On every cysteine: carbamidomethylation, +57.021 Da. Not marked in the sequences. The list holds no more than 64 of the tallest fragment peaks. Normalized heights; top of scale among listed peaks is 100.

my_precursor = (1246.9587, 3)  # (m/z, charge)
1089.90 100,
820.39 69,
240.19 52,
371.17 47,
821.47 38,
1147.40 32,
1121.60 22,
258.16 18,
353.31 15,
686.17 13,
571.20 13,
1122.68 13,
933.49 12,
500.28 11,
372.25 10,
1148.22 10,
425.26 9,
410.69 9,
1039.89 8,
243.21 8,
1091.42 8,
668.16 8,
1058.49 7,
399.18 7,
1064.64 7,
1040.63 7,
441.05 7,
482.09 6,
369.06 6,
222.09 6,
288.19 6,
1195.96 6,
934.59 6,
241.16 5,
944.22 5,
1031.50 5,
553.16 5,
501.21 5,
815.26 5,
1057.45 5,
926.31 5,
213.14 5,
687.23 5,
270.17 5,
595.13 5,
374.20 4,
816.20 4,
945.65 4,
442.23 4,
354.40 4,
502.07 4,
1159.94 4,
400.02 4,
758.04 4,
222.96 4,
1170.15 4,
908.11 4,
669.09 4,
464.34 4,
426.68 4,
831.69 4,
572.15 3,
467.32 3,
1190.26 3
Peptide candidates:
1. EKIEADEELYLIDVREDEEVAEGMIPQAVHIR 99%
Formula: C162H260N42O57S; Theoretical neutral mass: 3737.8458 Da; Precursor error: +2.3 ppm; Share of listed intensity explained: 74%; Bond coverage: 17 of 31; Neutral mass: 3737.854 Da; Order taken from the database: E1-K2, E8-L9, Y10-I12, R15-E19, V20-E22, P26-V29, I31-R32
Peak assignments: y3^2+ = 213.14, b2-H2O = 240.19, b2 = 258.16, y2-H2O = 270.17, y2 = 288.19, b3 = 371.17, b3 iso1 = 372.25, y7^2+ = 410.69, y3 = 425.26, y8^2+ = 467.32, b4 = 500.28, b4 iso1 = 501.21, b5 = 571.20, b5 iso1 = 572.15, b6 = 686.17, b6 iso1 = 687.23, b7 = 815.26, y7 = 820.39, y7 iso1 = 821.47, y8 = 933.49, y8 iso1 = 934.59, y18^2+ = 1039.89, b9 = 1057.45, y9 = 1064.64, y19^2+ = 1089.90, y10 = 1121.60, y10 iso1 = 1122.68, y20^2+ = 1147.40, b19^2+ = 1159.94

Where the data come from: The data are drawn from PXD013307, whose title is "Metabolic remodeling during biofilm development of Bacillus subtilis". The material is from Bacillus subtilis subsp. subtilis NCIB 3610 = ATCC 6051 = DSM 10. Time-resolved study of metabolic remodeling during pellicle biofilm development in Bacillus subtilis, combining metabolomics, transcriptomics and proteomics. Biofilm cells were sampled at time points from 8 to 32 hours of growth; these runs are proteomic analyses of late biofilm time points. Digestion protease: trypsin. Fragmentation used: HCD. Expect fragment mass errors of up to 0.5 m/z.